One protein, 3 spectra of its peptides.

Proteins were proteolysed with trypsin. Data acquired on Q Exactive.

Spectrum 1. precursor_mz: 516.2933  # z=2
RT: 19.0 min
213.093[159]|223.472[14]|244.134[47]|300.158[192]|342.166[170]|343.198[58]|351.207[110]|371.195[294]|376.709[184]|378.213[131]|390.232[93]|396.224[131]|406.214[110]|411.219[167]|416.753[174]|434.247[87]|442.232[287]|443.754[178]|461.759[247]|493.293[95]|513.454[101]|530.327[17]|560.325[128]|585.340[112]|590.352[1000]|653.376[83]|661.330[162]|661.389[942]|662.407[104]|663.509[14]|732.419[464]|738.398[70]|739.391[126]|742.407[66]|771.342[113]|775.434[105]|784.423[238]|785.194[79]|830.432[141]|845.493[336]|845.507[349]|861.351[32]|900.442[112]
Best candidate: GELAATVAATK
Probability: 0.99
Fragment assignments: 590.35 y6, 661.39 y7, 732.42 y8, 845.51 y9, 371.20 b4, 442.23 b5, 784.42 b9, 300.16 b3, 390.23 y4, 343.20 a4

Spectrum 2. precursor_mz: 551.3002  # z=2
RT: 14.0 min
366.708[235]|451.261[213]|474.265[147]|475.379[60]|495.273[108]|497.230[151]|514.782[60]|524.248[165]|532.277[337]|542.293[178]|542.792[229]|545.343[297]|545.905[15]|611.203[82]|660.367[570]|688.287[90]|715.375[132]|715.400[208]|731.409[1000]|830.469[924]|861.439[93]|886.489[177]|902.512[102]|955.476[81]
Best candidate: EAAVADLERK
Probability: 0.99
Fragment assignments: 731.41 y6, 830.47 y7, 660.37 y5, 545.34 y4, 542.79 p-NH3²⁺, 451.26 y8²⁺, 542.29 p-H2O²⁺, 955.48 b9

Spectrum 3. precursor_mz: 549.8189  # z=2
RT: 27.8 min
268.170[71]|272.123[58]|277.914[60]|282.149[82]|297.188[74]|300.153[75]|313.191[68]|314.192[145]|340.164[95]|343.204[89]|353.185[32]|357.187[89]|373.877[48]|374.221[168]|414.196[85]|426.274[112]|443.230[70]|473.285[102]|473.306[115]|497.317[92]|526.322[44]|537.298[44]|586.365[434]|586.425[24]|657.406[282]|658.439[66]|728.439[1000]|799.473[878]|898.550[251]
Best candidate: AEVAAALVAQR
Probability: 0.99
Fragment assignments: 728.44 y7, 799.47 y8, 586.37 y5, 657.41 y6, 898.55 y9, 374.22 y3, 473.29 y4, 357.19 y3-NH3, 282.15 b3-H2O, 300.15 b3, 353.19 b4-H2O

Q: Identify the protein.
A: Uncharacterized protein (CHLRE_18g749797v5, A0A2K3CNK3).